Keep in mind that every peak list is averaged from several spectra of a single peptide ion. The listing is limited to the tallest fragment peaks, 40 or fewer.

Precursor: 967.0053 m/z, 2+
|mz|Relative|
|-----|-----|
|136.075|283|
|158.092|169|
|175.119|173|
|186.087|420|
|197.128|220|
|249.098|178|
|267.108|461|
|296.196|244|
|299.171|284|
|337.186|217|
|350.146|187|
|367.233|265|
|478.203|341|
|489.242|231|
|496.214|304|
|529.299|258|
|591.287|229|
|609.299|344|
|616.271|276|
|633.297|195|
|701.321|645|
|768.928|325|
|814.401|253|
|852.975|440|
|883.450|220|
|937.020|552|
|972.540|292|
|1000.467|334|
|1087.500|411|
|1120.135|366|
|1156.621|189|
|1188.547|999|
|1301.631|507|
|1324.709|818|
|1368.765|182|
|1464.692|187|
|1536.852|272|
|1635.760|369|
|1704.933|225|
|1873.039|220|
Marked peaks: 1156.621 (y(10)); 267.108 (b(2)); 496.214 (b(4)); 609.299 (b(5)); 1324.709 (b(12)); 249.098 (b(2)-H2O); 350.146 (b(3)-H2O); 478.203 (b(4)-H2O); 591.287 (b(5)-H2O)
Assignment: EHTQLPAPLLHSTVMMK, probability 0.90
Molecular formula: C85H141N23O24S2
Calculated monoisotopic mass: 1931.9961 Da
Cleavages seen: 5 of 16

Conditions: The origin of the sample is Escherichia coli. Fragmented by HCD.